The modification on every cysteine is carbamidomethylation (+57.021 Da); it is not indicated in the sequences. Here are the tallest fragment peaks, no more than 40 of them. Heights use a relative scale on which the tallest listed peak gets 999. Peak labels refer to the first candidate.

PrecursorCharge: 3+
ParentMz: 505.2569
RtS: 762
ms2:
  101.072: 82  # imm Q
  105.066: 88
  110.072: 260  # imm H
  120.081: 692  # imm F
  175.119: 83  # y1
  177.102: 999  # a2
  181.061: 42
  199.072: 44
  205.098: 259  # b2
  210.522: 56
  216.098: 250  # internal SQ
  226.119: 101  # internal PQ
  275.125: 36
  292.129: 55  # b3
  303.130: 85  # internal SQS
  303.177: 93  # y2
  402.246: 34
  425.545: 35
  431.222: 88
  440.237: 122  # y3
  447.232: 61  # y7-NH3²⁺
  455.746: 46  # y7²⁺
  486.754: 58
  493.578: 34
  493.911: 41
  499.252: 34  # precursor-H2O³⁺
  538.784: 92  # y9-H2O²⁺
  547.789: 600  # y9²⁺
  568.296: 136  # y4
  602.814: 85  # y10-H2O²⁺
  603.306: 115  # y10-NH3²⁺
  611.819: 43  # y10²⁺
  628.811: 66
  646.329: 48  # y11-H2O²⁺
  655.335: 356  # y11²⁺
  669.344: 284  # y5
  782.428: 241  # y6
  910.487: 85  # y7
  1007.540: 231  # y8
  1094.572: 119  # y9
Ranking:
* GFSQSPQLTQHQR	almost certain
Modified residues: none; Chemical formula: C64H100N22O21; Calculated monoisotopic mass: 1512.7433 Da; Mass error: +3.6 ppm; Matched intensity: 90%; Protein: Zinc finger protein 251 (ZNF251, Q9BRH9); Neutral mass: 1512.749 Da; Residues the ladder does not order: G1-F2

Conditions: The specimen is from Homo sapiens. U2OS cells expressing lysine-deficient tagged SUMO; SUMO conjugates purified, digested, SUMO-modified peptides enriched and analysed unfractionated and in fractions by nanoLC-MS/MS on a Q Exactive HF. The peptides result from digestion with trypsin. Fragmentation method: HCD.